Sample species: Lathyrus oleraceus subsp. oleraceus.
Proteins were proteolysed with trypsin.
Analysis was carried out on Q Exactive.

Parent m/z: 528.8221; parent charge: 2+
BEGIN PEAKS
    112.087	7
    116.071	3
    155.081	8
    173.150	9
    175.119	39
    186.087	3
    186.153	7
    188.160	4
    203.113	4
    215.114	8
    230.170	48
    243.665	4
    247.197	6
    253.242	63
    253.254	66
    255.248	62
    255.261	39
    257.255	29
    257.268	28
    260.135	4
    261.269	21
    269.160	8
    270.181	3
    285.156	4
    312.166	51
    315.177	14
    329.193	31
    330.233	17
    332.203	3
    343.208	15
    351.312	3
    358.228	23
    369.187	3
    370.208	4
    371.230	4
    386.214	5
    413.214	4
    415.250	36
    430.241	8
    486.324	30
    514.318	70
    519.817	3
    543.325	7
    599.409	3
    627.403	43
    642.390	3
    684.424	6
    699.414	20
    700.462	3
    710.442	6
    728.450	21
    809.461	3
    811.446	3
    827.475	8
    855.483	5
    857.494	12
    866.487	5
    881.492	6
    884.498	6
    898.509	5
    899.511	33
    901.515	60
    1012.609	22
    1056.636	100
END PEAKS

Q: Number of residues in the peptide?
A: Residues: 8.

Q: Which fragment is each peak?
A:
112.087	R-NH3 immonium
175.119	y1
215.114	y2-NH3
230.170	intact tag
270.181	int GVL
312.166	y3-NH3
329.193	y3
330.233	a1
358.228	b1
371.230	int GVLT
413.214	y4-NH3
415.250	b2
430.241	y4
486.324	a3
514.318	b3
519.817	parent-H2O^2
543.325	y5
599.409	a4
627.403	b4
642.390	y6
699.414	y7
710.442	b5-H2O
728.450	b5
1056.636	parent

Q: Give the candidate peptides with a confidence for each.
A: (tmt)-QGVLTPGR
Reliability: 99%